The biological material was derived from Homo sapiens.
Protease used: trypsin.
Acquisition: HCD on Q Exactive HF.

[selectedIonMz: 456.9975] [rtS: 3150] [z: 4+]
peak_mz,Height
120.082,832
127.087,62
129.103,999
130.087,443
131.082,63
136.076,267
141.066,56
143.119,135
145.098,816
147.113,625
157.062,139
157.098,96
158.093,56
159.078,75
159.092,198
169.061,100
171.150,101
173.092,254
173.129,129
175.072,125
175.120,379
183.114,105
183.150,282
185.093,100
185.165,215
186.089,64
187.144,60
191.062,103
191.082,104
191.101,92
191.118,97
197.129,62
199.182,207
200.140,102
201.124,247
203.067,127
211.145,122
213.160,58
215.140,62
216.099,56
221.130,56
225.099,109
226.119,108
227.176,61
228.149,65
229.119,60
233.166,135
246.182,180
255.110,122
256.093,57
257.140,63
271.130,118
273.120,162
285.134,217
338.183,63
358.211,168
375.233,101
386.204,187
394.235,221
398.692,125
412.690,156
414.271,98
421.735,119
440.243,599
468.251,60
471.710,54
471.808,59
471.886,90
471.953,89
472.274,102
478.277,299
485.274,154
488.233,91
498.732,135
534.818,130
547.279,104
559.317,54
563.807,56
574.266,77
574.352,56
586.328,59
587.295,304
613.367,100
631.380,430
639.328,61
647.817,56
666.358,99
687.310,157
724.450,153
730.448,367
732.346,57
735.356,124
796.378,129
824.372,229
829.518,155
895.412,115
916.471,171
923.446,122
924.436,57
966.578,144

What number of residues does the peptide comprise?
Peptide length = 17 residues.

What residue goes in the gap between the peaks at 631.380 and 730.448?
The gap amounts to 99.068; the matching residue is valine (V) at residue mass 99.068.

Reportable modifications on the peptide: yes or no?
No, none to report.

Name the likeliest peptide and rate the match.
TASDLSHFHVVGTNIVK
Confidence in the match: 0.99

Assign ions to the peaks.
y(1)+ = 147.113, y(2)+ = 246.182, y(5)+ = 574.352, y(6)+ = 631.380, y(7)+ = 730.448, y(8)+ = 829.518, y(9)+ = 966.578, b(2)+ = 173.092, b(5)+ = 488.233, b(9)++ = 498.732, y(1)-H2O+ = 129.103, y(1)-NH3+ = 130.087, y(6)-H2O+ = 613.367, a(2)+ = 145.098, internal GTN-H2O = 255.110, internal GTN = 273.120, internal LSH = 338.183, internal GTNI = 386.204, immonium F = 120.082

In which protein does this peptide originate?
Nucleolar pre-ribosomal-associated protein 1 (URB1, O60287), residues 109 to 125.

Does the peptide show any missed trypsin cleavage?
None present.